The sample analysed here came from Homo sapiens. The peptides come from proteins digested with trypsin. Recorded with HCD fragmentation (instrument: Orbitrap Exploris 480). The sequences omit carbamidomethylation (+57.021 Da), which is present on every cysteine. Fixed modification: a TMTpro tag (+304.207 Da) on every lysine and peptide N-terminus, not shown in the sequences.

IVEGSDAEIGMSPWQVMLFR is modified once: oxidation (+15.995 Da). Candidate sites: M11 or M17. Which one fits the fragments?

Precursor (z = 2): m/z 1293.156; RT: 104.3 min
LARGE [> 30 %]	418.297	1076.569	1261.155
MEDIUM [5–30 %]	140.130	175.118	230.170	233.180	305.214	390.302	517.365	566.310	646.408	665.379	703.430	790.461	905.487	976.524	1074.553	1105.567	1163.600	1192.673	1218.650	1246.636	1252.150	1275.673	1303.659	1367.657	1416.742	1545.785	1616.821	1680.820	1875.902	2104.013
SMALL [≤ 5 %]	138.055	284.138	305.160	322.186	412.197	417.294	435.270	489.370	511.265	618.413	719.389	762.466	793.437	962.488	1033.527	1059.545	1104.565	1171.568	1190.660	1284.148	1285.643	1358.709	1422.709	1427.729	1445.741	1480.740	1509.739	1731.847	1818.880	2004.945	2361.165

It is on M11, making the peptide IVEGSDAEIGM[Oxidation]SPWQVMLFR. Putting the modification on M11 matches y4 at 566.310, y8 at 1076.569 and y9 at 1163.600; putting it on M17 does not.

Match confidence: very high
Marked peaks: 175.12 -> y1 | 322.19 -> y2 | 435.27 -> y3 | 566.31 -> y4 | 665.38 -> y5 | 793.44 -> y6 | 1076.57 -> y8 | 1163.60 -> y9 | 1367.66 -> y11 | 1480.74 -> y12 | 1680.82 -> y14 | 418.30 -> b1 | 517.37 -> b2 | 646.41 -> b3 | 703.43 -> b4 | 790.46 -> b5 | 905.49 -> b6 | 976.52 -> b7 | 1105.57 -> b8 | 1218.65 -> b9 | 1275.67 -> b10 | 1422.71 -> b11 | 1509.74 -> b12 | 305.16 -> y2-NH3 | 962.49 -> y7-NH3 | 1059.55 -> y8-NH3 | 1246.64 -> y10-CH4SO | 1303.66 -> y11-CH4SO | 1416.74 -> y12-CH4SO | 1545.79 -> y13-CH4SO | 1616.82 -> y14-CH4SO | 1731.85 -> y15-CH4SO | 1818.88 -> y16-CH4SO | 1875.90 -> y17-CH4SO | 2004.95 -> y18-CH4SO | 2104.01 -> y19-CH4SO | 1358.71 -> b11-CH4SO | 1445.74 -> b12-CH4SO | 390.30 -> a1 | 489.37 -> a2 | 618.41 -> a3 | 762.47 -> a5 | 1190.66 -> a9 | 1261.16 -> precursor-CH4SO(2+) | 1284.15 -> precursor-H2O(2+) | 284.14 -> int. PW | 412.20 -> int. PWQ | 511.27 -> int. PWQV | 305.21 -> tag ion